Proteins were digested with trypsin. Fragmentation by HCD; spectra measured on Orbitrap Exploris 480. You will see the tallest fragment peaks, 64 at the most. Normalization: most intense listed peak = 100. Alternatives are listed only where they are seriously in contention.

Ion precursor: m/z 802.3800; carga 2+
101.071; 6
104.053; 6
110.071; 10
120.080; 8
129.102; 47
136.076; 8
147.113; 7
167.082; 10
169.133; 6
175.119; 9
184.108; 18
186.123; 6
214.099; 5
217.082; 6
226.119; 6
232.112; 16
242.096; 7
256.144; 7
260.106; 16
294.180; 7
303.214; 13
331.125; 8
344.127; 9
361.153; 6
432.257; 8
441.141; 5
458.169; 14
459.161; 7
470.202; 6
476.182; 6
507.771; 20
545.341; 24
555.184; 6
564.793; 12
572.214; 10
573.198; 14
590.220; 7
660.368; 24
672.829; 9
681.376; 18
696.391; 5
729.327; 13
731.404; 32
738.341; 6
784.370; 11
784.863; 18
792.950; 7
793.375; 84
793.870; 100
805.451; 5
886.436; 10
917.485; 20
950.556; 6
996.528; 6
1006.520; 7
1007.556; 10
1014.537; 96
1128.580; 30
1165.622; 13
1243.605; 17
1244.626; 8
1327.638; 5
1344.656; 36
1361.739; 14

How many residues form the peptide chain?
13 residues in total.

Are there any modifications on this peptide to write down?
No reportable modification.

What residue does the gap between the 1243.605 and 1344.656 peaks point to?
Delta = 101.051; match: threonine (T) (residue mass 101.048).

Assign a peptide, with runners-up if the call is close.
QMTDNPWADIERK, high, 99%

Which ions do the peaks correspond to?
101.07 = a1 | 104.05 = imm(M) | 129.10 = y1-H2O | 147.11 = y1 | 217.08 = int. TD | 232.11 = a2 | 242.10 = b2-H2O | 260.11 = b2 | 303.21 = y2 | 331.13 = int. TDN | 344.13 = b3-NH3 | 361.15 = b3 | 432.26 = y3 | 458.17 = b4-H2O | 470.20 = int. PWAD | 476.18 = b4 | 507.77 = y8²⁺ | 545.34 = y4 | 564.79 = y9²⁺ | 572.21 = b5-H2O | 573.20 = b5-NH3 | 590.22 = b5 | 660.37 = y5 | 672.83 = y11²⁺ | 729.33 = b12²⁺ | 731.40 = y6 | 793.38 = prec-H2O²⁺ | 793.87 = prec-NH3²⁺ | 917.49 = y7 | 996.53 = y8-H2O | 1014.54 = y8 | 1128.58 = y9 | 1243.61 = y10 | 1327.64 = y11-NH3 | 1344.66 = y11

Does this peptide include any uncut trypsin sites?
The count is 1, after R12.

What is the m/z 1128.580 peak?
m/z: 1128.580 | Ion: y9 | Description: the last 9 residues (NPWADIERK), charge 1+

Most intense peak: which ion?
The ion at m/z 793.870 is prec-NH3²⁺, corresponding to the whole peptide after loss of ammonia.